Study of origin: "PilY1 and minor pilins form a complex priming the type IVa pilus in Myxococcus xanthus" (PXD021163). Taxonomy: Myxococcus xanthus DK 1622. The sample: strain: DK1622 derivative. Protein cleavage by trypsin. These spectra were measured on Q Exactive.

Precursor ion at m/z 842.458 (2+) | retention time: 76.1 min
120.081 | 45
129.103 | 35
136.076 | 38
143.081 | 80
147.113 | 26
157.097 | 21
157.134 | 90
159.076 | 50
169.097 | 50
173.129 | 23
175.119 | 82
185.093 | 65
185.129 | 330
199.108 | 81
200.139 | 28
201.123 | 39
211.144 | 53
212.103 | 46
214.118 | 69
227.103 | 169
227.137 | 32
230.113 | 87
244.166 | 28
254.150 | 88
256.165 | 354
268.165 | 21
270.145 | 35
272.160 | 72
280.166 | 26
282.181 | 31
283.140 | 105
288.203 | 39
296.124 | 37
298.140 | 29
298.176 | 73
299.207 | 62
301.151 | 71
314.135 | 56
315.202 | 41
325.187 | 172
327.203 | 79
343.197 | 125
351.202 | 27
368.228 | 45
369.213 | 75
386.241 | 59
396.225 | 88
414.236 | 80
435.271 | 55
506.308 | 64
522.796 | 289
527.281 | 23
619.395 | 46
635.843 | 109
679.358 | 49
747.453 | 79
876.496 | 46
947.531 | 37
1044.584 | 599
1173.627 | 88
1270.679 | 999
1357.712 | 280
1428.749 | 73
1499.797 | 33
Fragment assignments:
- y1, 175.119
- y2, 288.203
- y3, 435.271
- y4, 506.308
- y5, 619.395
- y6, 747.453
- y7, 876.496
- y8, 947.531
- y9, 1044.584
- y9 2+, 522.796
- y10, 1173.627
- y11, 1270.679
- y11 2+, 635.843
- y12, 1357.712
- y12 2+, 679.358
- y13, 1428.749
- y14, 1499.797
- b2, 185.129
- b3, 256.165
- b4, 327.203
- b5, 414.236
- b5-H2O, 396.225
- a2, 157.134
- a4, 299.207
- a5, 386.241
- internal AA, 143.081
- internal SP-CO, 157.097
- internal AS, 159.076
- internal PA, 169.097
- internal SP, 185.093
- internal PE-CO, 199.108
- internal AAS-H2O, 212.103
- internal AAA, 214.118
- internal PE, 227.103
- internal AAS, 230.113
- internal SPE-H2O, 296.124
- internal EPA, 298.140
- internal AAAS, 301.151
- internal SPE, 314.135
- Imm-F, 120.081
Match: LAAASPEPAEQLAFLR [99%]
Modified residues: none
Chemical formula: C76H122N20O23
Monoisotopic mass: 1682.8992 Da
Cleavages seen: 14 of 15
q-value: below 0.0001
Organism: Myxococcus xanthus
Measured neutral mass: 1682.901 Da
Order taken from the database: L1-A2